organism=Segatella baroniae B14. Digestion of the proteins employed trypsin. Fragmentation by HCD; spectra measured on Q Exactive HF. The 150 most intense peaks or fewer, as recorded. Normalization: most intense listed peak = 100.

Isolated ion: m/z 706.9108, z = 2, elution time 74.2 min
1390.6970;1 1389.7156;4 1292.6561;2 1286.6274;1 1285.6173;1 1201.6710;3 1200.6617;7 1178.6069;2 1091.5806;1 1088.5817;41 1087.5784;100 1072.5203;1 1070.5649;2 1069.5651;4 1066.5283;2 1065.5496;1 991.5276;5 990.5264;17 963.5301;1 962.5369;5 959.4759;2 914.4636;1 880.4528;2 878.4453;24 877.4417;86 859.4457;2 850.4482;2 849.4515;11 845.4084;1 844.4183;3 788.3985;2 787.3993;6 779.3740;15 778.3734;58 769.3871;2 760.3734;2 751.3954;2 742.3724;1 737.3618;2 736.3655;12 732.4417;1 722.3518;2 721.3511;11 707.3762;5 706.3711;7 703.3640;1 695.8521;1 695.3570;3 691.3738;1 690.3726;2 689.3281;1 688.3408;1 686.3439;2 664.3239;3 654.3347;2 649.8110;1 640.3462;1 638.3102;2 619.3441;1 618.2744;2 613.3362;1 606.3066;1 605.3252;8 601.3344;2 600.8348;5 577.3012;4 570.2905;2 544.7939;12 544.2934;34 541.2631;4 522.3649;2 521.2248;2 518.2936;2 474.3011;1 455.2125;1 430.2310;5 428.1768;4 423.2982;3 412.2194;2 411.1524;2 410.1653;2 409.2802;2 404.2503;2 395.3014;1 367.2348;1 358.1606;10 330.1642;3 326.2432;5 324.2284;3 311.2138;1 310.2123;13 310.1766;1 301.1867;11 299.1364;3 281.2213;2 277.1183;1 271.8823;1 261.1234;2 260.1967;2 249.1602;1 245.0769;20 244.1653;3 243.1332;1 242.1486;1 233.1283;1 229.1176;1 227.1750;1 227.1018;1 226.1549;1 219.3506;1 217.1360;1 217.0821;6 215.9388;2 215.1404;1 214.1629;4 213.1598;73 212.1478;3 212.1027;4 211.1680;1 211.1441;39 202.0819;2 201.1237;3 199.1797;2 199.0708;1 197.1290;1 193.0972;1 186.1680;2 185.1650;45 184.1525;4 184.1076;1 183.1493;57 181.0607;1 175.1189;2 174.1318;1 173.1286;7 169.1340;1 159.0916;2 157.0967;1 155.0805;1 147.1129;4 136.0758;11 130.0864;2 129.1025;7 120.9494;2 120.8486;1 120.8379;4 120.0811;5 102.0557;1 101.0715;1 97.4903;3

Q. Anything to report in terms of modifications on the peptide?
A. No, none.

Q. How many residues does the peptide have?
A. Residues: 14.

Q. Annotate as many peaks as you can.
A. 147.1129 (y1+), 244.1653 (y2+), 301.1867 (y3+), 430.2310 (y4+), 577.3012 (y5+), 664.3239 (y6+), 721.3511 (y7+), 778.3734 (y8+), 877.4417 (y9+), 990.5264 (y10+), 1087.5784 (y11+), 544.2934 (y11++), 1200.6617 (y12+), 600.8348 (y12++), 213.1598 (b2+), 326.2432 (b3+), 423.2982 (b4+), 129.1025 (y1-H2O+), 130.0864 (y1-NH3+), 226.1549 (y2-H2O+), 412.2194 (y4-H2O+), 1069.5651 (y11-H2O+), 185.1650 (a2+), 395.3014 (a4+), 155.0805 (int GP), 157.0967 (int VG), 183.1493 (int IP-CO), 199.1797 (int II-CO), 202.0819 (int GGS), 211.1441 (int IP), 227.1750 (int II), 277.1183 (int FE), 310.2123 (int PIV), 324.2284 (int IIP), 367.2348 (int PIVG), 102.0557 (immonium E), 120.0811 (immonium F), 184.1525 (int IP-CO 13C), 186.1680 (a2+ 13C), 212.1478 (int IP 13C), 214.1629 (b2+ 13C), 311.2138 (int PIV 13C), 544.7939 (y11++ 13C), 601.3344 (y12++ 13C), 722.3518 (y7+ 13C), 779.3740 (y8+ 13C), 878.4453 (y9+ 13C), 991.5276 (y10+ 13C), 1070.5649 (y11-H2O+ 13C), 1088.5817 (y11+ 13C), 1201.6710 (y12+ 13C)

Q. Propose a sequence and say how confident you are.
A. VIIPIVGGSFEGPK 0.99

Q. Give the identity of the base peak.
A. The ion y11+ accounts for m/z 1087.5784: the last 11 residues (PIVGGSFEGPK), charge 1+.

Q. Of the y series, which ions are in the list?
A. y1, y2, y3, y4, y5, y6, y7, y8, y9, y10, y11 and y12.

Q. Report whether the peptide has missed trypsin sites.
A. No site was missed.

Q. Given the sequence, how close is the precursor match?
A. Compared with the calculated m/z (706.9110), the error amounts to -0.3 ppm.